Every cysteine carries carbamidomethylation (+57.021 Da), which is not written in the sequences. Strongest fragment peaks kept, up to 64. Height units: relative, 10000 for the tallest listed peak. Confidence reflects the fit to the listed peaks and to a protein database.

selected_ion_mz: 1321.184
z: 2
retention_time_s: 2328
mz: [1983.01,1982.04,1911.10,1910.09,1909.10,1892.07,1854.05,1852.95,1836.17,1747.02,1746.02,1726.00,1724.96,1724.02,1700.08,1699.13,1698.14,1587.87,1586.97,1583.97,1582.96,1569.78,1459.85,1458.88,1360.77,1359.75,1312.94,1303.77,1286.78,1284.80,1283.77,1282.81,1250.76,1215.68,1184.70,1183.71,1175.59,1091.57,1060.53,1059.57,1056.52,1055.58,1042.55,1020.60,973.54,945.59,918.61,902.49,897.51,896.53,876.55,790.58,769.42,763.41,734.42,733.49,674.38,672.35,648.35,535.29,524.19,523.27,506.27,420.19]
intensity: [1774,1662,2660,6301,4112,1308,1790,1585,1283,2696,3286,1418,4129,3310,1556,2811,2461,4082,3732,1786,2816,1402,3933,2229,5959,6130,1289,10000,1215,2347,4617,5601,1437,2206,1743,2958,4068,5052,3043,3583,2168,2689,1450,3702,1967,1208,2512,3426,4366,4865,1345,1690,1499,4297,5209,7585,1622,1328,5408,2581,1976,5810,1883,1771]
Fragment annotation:
* 506.27 = y(4)-17
* 523.27 = y(4)
* 524.19 = y(4) iso1
* 733.49 = y(6)
* 896.53 = y(7)
* 918.61 = b(8)
* 1042.55 = y(8)-17
* 1055.58 = b(9) or y(18)^2
* 1059.57 = y(8)
* 1060.53 = y(8) iso1
* 1183.71 = b(10)
* 1184.70 = b(10) iso1
* 1215.68 = y(10)
* 1282.81 = b(11)
* 1283.77 = b(11) iso1
* 1359.75 = y(12)
* 1360.77 = y(12) iso1
* 1458.88 = y(13)
* 1569.78 = y(14)-17
* 1582.96 = b(15)
* 1583.97 = b(15) iso1
* 1586.97 = y(14)
* 1587.87 = y(14) iso1
* 1724.02 = y(15)
* 1724.96 = y(15) iso1
* 1746.02 = b(16)
* 1747.02 = b(16) iso1
* 1852.95 = y(16)
* 1854.05 = y(16) iso1
* 1892.07 = b(17)-17
* 1909.10 = b(17)
* 1982.04 = y(17)
* 1983.01 = y(17) iso1
Sequences that fit:
#1 FVTALKEEHQVGSGVYYPIPNHR (high)
Modifications: none; Chemical formula: C121H181N33O34; Monoisotopic mass: 2640.3449 Da; Share of listed intensity explained: 54%; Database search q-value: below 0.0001; Stretches of unproven order: F1-K6, G12-S13, G14-V15, P18-I19, P20-R23

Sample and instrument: Source species: Cutibacterium granulosum DSM 20700. The digesting enzyme was trypsin. Run on Orbitrap Fusion Lumos, fragmented with CID. Fragment tolerance: 0.5 m/z.